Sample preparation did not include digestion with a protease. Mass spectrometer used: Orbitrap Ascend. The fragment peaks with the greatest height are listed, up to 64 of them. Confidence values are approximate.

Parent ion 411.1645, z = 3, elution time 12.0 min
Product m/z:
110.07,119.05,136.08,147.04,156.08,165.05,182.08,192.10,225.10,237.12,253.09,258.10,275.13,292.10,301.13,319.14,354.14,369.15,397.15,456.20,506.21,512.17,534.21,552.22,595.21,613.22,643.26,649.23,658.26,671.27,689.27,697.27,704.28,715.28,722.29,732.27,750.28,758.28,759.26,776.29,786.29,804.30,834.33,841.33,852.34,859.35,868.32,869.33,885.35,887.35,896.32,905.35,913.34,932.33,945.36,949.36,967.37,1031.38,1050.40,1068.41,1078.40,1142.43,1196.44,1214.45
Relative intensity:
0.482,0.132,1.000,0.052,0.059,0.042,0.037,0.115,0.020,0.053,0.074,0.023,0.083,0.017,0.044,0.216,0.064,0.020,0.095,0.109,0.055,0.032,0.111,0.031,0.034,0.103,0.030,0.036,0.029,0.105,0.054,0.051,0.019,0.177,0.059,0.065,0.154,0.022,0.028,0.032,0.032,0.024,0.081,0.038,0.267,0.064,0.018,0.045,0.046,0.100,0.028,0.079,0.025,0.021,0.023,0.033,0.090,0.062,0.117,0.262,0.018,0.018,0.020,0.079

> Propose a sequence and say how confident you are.
1) YTDHGSDHHY | 99%

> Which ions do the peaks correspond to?
110.07: immonium H | 136.08: immonium Y | 182.08: y1 | 225.10: int. DH-CO | 237.12: a2 | 253.09: int. DH | 275.13: int. HH | 301.13: y2-H2O | 319.14: y2 | 354.14: int. TDH | 397.15: int. DHGS | 456.20: y3 | 658.26: y5 | 697.27: y6-H2O | 715.28: y6 | 758.28: b7-H2O | 776.29: b7 | 834.33: y7-H2O | 852.34: y7 | 885.35: a8 | 913.34: b8 | 949.36: y8-H2O | 967.37: y8 | 1050.40: b9 | 1068.41: y9

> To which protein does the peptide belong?
RNA-binding protein 7 (RBM7, Q9Y580), residues 219 to 228.